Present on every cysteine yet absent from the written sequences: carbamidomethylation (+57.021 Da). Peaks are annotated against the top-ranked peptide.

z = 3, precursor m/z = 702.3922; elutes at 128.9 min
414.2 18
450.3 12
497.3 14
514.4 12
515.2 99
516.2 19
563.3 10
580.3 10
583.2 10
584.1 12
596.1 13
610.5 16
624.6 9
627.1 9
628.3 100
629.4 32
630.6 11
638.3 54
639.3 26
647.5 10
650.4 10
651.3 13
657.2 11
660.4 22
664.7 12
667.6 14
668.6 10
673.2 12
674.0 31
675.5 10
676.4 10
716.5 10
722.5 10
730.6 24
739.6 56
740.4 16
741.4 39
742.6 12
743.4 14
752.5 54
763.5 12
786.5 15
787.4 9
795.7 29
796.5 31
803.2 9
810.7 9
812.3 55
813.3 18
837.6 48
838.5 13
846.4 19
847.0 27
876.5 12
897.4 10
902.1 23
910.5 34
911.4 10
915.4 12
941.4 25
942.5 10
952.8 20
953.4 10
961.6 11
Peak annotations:
ion	m/z
y3	414.2
y4	515.2
y5	628.3
y6	741.4
y7	812.3
y8	941.4
y11++	660.4
y13++	752.5
y15++	837.6
b10	915.4
b13++	647.5
b15++	739.6
b17++	846.4
b18++	910.5
b10-H2O	897.4
b13-H2O++	638.3
y4 iso1	516.2
y5 iso1	629.4
y6 iso1	742.6
y7 iso1	813.3
y8 iso1	942.5
Sequence: SGGTEGLLAEK[Label:13C(6)15N(2)]LEALITQTR[Label:13C(6)15N(4)]
Assignment confidence: high
Alternatives: none
Calculated mass: 2104.1495 Da; Precursor mass error: +2.5 ppm; Bonds covered: 11 of 19; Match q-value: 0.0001; Protein: Signal recognition particle subunit SRP68 (SRP68, Q9UHB9); Location: 267-286; Species: Homo sapiens

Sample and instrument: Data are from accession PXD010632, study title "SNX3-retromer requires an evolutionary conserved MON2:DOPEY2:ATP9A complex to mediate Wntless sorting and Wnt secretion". The sample was taken from Homo sapiens. The sample: strain: RPE-1; material: cell lysate; extract: GFP nanotrap immunoprecipitation; silac channels: GFP (light), GFP-SNX3 (medium), GFP-SNX12 (heavy). Enzyme: trypsin. Peptides were fragmented with CID and the spectra were recorded on LTQ Orbitrap Velos. Low-resolution MS/MS; allow 0.5 m/z on fragment masses.